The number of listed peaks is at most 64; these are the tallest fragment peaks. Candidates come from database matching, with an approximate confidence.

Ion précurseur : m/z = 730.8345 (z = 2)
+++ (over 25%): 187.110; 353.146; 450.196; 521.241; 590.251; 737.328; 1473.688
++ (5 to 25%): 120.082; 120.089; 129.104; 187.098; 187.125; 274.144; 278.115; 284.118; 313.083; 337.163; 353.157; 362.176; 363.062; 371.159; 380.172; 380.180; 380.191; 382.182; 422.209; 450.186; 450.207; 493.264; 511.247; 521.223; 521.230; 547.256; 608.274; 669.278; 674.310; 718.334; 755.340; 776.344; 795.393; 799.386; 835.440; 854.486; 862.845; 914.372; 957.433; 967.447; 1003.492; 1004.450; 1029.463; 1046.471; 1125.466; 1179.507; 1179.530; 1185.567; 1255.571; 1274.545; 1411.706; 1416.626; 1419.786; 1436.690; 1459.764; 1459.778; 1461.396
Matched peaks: y2 +PA 187.110; y3 +S 274.144; b4 353.146; b5 +P 450.196; b6 +A 521.230; b7 +S 608.274; b8 +F 755.340; b13 1274.545; b3-H2O 278.115; b7-H2O 590.251; b8-H2O 737.328; Imm-F 120.082
Ranking:
  (-17.03)-QPSGPASFPSTFSPA [99%]
PTMs: cyclisation to pyroglutamate on the N-terminus
Mass error: -5.1 ppm
Explained intensity: 28%
From protein: Hepatocyte growth factor-regulated tyrosine kinase substrate (HGS, O14964)
Species: Homo sapiens
Measured neutral mass: 1459.654 Da

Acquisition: Sample species: Homo sapiens. Digestion: none; peptides measured without protease treatment. Source instrument: TripleTOF 5600.